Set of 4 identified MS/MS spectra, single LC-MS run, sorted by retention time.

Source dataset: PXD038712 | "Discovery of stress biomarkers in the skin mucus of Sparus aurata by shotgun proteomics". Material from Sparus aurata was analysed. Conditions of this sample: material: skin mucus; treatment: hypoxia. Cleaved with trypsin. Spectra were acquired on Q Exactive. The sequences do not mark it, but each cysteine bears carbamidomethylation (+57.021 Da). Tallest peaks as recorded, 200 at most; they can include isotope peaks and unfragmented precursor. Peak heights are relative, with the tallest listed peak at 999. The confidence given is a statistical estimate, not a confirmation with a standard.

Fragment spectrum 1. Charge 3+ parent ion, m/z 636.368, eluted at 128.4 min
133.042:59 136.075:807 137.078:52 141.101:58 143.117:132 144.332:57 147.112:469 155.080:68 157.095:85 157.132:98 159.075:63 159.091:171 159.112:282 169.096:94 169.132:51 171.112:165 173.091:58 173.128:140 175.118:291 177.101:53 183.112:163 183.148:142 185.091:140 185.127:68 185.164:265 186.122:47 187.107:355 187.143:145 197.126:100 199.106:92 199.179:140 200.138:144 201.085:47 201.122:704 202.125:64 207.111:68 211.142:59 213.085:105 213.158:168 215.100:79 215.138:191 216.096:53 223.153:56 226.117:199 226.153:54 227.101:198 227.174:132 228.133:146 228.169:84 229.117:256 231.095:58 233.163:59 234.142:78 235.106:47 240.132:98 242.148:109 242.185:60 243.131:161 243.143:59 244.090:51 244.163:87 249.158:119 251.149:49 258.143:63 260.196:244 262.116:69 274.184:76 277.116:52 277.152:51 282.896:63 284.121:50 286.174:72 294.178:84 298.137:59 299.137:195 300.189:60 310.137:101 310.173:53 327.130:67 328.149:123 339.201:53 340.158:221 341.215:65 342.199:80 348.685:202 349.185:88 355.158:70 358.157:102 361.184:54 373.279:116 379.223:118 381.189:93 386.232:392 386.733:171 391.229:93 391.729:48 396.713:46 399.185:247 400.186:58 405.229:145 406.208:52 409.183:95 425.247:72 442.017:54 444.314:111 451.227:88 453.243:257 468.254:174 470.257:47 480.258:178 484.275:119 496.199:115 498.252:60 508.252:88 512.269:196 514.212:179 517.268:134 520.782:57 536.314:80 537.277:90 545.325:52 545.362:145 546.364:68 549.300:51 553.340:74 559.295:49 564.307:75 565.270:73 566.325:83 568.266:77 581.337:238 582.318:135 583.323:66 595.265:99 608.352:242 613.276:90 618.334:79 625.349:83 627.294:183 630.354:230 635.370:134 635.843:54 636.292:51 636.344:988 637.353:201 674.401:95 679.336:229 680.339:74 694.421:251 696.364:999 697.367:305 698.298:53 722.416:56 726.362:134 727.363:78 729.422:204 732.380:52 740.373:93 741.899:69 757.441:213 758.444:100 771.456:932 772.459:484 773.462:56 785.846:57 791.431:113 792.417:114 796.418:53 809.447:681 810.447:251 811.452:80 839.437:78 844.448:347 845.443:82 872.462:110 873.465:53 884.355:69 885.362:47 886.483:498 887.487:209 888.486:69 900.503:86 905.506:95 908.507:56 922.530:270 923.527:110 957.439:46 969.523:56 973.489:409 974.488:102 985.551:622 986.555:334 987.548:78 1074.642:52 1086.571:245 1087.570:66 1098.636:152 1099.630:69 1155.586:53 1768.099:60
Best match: DIKPQNLLVDPETAILK [99%]
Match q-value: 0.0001 | Protein: [tau protein] kinase (GSK3A, A0A671TLC0) | Residues the ladder does not order: D1-I2, K3-Q5
Ions assigned: y1 147.112, y2 260.196, y3 373.279, y3²⁺ 187.143, y4 444.314, y5 545.362, y6 674.401, y7 771.456, y7²⁺ 386.232, y8 886.483, y9 985.551, y10 1098.636, b2 229.117, b5 582.318, b6 696.364, b6²⁺ 348.685, b7 809.447, b7²⁺ 405.229, b8 922.530, b13²⁺ 732.380, y2-H2O 242.185, y9-H2O²⁺ 484.275, b3-H2O 339.201, b5-H2O 564.307, b6-NH3 679.336, b7-H2O 791.431, b7-NH3 792.417, b7-NH3²⁺ 396.713, b8-NH3 905.506, a2 201.122, parent-H2O³⁺ 630.354, int. TA-H2O 155.080, int. AI-CO 157.132, int. TA 173.091, int. DP-CO 185.091, int. AI 185.127, int. LV-CO 185.164, int. VD-CO 187.107, int. PE-CO 199.106, int. LL-CO 199.179, int. NL-CO 200.138, int. DP 213.085, int. LV 213.158, int. VD 215.100, int. PQ 226.117, int. KP 226.153, int. PE 227.101, int. LL 227.174, int. NL 228.133, int. ET 231.095, int. TAI 286.174, int. PET-H2O 310.137, int. PET 328.149, int. PQN 340.158, int. NLL 341.215, int. PETA 399.185, int. PQNL 453.243, int. KPQN 468.254, int. PETAI 512.269, int. PQNLL 566.325, int. PETAIL 625.349, a2+i 202.125, b6²⁺+i 349.185, y7²⁺+i 386.733, int. PETA+i 400.186, y5+i 546.364, b5+i 583.323, b6-NH3+i 680.339, b6+i 697.367, y7+i 772.459, y7+2i 773.462, b7+i 810.447, b7+2i 811.452, y8+i 887.487, y8+2i 888.486, b8+i 923.527, y9+i 986.555

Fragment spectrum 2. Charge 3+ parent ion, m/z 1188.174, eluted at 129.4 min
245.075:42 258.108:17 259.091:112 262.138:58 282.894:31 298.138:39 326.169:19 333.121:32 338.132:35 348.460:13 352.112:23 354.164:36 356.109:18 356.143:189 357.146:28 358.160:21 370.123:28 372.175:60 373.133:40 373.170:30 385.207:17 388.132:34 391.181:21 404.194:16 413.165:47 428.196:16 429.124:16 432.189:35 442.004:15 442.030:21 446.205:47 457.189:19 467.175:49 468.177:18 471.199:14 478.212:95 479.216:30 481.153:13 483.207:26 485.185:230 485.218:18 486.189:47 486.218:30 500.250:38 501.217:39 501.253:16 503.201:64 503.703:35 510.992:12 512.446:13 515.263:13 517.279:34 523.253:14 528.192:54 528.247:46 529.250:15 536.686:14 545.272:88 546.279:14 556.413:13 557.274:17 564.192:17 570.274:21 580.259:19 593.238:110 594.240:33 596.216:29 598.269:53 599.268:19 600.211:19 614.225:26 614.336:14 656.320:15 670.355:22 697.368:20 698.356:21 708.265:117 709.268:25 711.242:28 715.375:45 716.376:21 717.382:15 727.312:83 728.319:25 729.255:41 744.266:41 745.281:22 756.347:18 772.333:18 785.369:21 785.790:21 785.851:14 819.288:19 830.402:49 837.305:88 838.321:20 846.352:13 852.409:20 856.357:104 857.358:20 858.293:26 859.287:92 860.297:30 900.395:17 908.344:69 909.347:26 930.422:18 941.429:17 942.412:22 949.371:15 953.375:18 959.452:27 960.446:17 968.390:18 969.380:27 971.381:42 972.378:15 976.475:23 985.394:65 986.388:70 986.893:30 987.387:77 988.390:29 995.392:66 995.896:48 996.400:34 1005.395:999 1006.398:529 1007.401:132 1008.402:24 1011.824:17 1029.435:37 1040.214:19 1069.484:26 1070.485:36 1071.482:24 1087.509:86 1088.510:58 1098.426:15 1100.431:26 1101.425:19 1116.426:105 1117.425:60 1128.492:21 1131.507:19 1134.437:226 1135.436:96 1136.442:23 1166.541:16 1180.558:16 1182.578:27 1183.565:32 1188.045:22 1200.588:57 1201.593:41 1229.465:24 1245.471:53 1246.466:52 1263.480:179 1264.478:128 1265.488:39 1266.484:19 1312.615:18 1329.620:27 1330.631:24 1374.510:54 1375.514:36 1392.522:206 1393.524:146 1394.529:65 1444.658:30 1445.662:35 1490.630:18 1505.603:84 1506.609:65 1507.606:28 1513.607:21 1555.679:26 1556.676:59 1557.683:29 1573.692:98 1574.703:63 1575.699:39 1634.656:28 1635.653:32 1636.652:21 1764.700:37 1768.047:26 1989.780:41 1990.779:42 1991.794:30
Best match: LSMNVGLDEQIEDEPEEELEEEPAEDDSEDK [99%]
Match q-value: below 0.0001 | Residues the ladder does not order: L1-N4, G6-L7, P15-E17, D30-K31
Ions assigned: y2 262.138, y3 391.181, y4 478.212, y5 593.238, y6 708.265, y7 837.305, y8 908.344, y9 1005.395, y9²⁺ 503.201, y10 1134.437, y11 1263.480, y12 1392.522, y13 1505.603, y14 1634.656, y17 1989.780, y17²⁺ 995.392, b4 446.205, b5 545.272, b7 715.375, b8 830.402, b9 959.452, b10 1087.509, b11 1200.588, b12 1329.620, b13 1444.658, b14 1573.692, y3-H2O 373.170, y9-H2O 987.387, y10-H2O 1116.426, y11-H2O 1245.471, y12-H2O 1374.510, y17-H2O²⁺ 986.388, b4-H2O 428.196, b5-NH3 528.247, b7-H2O 697.368, b7-NH3 698.356, b9-H2O 941.429, b9-NH3 942.412, b10-H2O 1069.484, b10-NH3 1070.485, b11-H2O 1182.578, b11-NH3 1183.565, b14-H2O 1555.679, b14-NH3 1556.676, a5 517.279, int. DE 245.075, int. EQ 258.108, int. EE 259.091, int. EPA 298.138, int. SMN 333.121, int. EPE-H2O 338.132, int. EEL-H2O 354.164, int. EPE 356.143, int. LDE 358.160, int. EEE-H2O 370.123, int. EEL 372.175, int. DEQ 373.133, int. VGLD 385.207, int. EEE 388.132, int. PAED 413.165, int. SMNV 432.189, int. EPEE 485.185, int. LDEQ 486.218, int. EEEL 501.217, int. PAEDD 528.192, int. PEEEL 598.269, int. PEEELE 727.312, int. EPE+i 357.146, y4+i 479.216, int. EPEE+i 486.189, y9²⁺+i 503.703, b5-NH3+i 529.250, b5+i 546.279, y5+i 594.240, int. PEEEL+i 599.268, y6+i 709.268, b7+i 716.376, b7+2i 717.382, int. PEEELE+i 728.319, y8+i 909.347, y17-H2O²⁺+i 986.893, y9-H2O+i 988.390, y17²⁺+i 995.896, y17²⁺+2i 996.400, y9+i 1006.398, y9+2i 1007.401, y9+3i 1008.402, b10-NH3+i 1071.482, b10+i 1088.510, y10-H2O+i 1117.425, y10+i 1135.436, y10+2i 1136.442, b11+i 1201.593, y11-H2O+i 1246.466, y11+i 1264.478, y11+2i 1265.488, y11+3i 1266.484, b12+i 1330.631, y12-H2O+i 1375.514, y12+i 1393.524, y12+2i 1394.529, b13+i 1445.662, y13+i 1506.609, y13+2i 1507.606, b14-NH3+i 1557.683, b14+i 1574.703, b14+2i 1575.699, y14+i 1635.653, y14+2i 1636.652, y17+i 1990.779, y17+2i 1991.794

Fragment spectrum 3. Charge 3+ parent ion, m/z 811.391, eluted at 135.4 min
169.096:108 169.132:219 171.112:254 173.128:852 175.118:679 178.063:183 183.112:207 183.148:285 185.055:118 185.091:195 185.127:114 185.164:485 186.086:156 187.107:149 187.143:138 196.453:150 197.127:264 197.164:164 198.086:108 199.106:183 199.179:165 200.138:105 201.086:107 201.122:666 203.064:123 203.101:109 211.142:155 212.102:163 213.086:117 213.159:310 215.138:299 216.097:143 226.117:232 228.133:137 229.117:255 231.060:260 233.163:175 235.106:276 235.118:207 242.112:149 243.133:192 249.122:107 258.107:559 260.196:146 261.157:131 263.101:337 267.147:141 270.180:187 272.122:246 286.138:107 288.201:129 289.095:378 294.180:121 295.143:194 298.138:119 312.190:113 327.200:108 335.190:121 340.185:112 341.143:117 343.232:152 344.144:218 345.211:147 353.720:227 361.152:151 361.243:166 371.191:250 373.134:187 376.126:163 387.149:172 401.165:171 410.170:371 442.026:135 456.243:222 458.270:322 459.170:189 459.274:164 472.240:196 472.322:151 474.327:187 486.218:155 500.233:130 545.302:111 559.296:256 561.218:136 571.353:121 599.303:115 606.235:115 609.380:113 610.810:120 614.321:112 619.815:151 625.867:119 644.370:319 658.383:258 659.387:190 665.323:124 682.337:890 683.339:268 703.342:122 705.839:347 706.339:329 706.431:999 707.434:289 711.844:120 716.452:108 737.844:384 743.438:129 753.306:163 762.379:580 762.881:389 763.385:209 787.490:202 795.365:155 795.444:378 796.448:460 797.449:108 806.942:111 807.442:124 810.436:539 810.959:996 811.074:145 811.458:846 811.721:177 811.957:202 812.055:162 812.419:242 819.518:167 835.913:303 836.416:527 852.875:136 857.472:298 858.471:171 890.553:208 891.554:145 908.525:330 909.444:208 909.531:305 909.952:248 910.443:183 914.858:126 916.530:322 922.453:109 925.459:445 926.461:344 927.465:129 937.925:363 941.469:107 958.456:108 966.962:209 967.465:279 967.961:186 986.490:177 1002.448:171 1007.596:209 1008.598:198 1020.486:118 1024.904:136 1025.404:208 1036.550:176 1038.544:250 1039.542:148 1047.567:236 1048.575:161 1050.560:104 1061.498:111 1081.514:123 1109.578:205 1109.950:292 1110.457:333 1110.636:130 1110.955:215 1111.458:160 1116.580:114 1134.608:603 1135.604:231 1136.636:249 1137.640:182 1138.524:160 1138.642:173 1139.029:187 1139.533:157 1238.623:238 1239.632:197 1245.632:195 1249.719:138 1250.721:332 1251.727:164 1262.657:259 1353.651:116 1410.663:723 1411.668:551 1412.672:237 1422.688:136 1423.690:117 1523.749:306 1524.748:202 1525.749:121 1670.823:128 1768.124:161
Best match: GVDDLDFFIGDEAIDKPSYSTK [99%]
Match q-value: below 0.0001 | Protein: Uncharacterized protein (LOC115576991, A0A671WX96) | Residues the ladder does not order: G1-V2, D15-K16, P17-Y19, S20-K22
Ions assigned: y3 335.190, y6 682.337, y8 925.459, y9 1038.544, y10 1109.578, y11 1238.623, y11²⁺ 619.815, y12 1353.651, y13 1410.663, y13²⁺ 705.839, y14 1523.749, y14²⁺ 762.379, y15 1670.823, y15²⁺ 835.913, y16²⁺ 909.444, y17²⁺ 966.962, y20²⁺ 1138.524, b3 272.122, b4 387.149, b5 500.233, y11-H2O²⁺ 610.810, y17-NH3²⁺ 958.456, b10-H2O 1061.498, a5 472.240, y6+i 683.339, y13²⁺+i 706.339, y14²⁺+i 762.881, y14²⁺+2i 763.385, y15²⁺+i 836.416, y16²⁺+i 909.952, y8+i 926.461, y8+2i 927.465, y17²⁺+i 967.465, y17²⁺+2i 967.961, y9+i 1039.542, y20²⁺+i 1139.029, y20²⁺+2i 1139.533, y11+i 1239.632, y13+i 1411.668, y13+2i 1412.672, y14+i 1524.748, y14+2i 1525.749

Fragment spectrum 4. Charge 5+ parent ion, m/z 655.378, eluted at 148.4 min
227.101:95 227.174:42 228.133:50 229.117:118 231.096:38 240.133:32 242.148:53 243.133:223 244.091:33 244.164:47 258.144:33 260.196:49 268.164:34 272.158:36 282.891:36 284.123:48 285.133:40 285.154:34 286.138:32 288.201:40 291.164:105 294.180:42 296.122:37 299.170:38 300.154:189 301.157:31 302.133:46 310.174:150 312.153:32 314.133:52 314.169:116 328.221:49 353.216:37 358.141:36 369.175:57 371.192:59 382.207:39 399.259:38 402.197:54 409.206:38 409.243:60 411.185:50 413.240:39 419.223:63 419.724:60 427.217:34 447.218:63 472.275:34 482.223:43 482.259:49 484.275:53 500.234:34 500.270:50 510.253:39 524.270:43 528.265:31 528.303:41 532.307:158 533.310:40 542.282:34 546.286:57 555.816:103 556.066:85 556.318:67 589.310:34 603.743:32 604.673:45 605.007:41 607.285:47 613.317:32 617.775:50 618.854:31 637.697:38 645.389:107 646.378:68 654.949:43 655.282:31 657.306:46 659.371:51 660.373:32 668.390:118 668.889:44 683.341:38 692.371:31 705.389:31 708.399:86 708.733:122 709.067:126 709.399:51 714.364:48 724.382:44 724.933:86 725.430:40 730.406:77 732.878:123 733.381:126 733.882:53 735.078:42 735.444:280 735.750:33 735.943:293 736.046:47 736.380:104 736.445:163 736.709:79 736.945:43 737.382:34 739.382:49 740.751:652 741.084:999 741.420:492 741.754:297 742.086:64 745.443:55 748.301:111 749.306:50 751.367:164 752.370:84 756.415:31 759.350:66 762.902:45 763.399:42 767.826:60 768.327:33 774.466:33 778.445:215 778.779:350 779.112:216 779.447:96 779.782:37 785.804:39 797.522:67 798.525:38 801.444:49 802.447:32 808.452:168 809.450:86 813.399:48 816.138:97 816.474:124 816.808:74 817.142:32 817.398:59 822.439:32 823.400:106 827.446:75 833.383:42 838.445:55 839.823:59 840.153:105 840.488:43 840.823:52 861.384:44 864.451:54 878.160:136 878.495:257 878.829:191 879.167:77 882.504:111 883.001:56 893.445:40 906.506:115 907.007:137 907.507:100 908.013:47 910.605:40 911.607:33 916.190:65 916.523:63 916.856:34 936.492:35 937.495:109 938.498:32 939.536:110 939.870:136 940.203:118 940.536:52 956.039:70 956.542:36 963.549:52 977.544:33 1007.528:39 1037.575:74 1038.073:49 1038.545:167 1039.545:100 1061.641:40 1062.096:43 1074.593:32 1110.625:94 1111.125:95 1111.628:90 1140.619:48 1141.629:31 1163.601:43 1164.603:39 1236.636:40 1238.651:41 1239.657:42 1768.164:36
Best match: TLLEALDAILPPSRPTDKPLRLPLQDVYK [90%]
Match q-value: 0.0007 | Protein: Elongation factor 1-alpha (LOC115578801, A0A671YTV1) | Residues the ladder does not order: T1-L3, P12-D17, K18-Q25, Y28-K29
Ions assigned: y2 310.174, y3 409.243, y4 524.270, y12²⁺ 735.444, y18²⁺ 1062.096, y18³⁺ 708.399, y19²⁺ 1110.625, y19³⁺ 740.751, y20³⁺ 778.445, y21³⁺ 816.138, y22³⁺ 839.823, y23³⁺ 878.160, y25³⁺ 939.536, b3 328.221, b5 528.303, b7 756.415, b8 827.446, int. PTD-H2O 296.122, int. ALD 300.154, int. PTD 314.133, int. LEA 314.169, int. ALDA 371.192, int. LDAI 413.240, int. ALD+i 301.157, y18³⁺+i 708.733, y18³⁺+2i 709.067, y18³⁺+3i 709.399, y12²⁺+i 735.943, y12²⁺+2i 736.445, y12²⁺+3i 736.945, y19³⁺+i 741.084, y19³⁺+2i 741.420, y19³⁺+3i 741.754, y20³⁺+i 778.779, y20³⁺+2i 779.112, y20³⁺+3i 779.447, y21³⁺+i 816.474, y21³⁺+2i 816.808, y21³⁺+3i 817.142, y22³⁺+i 840.153, y22³⁺+2i 840.488, y22³⁺+3i 840.823, y23³⁺+i 878.495, y23³⁺+2i 878.829, y23³⁺+3i 879.167, y25³⁺+i 939.870, y25³⁺+2i 940.203, y25³⁺+3i 940.536, y19²⁺+i 1111.125, y19²⁺+2i 1111.628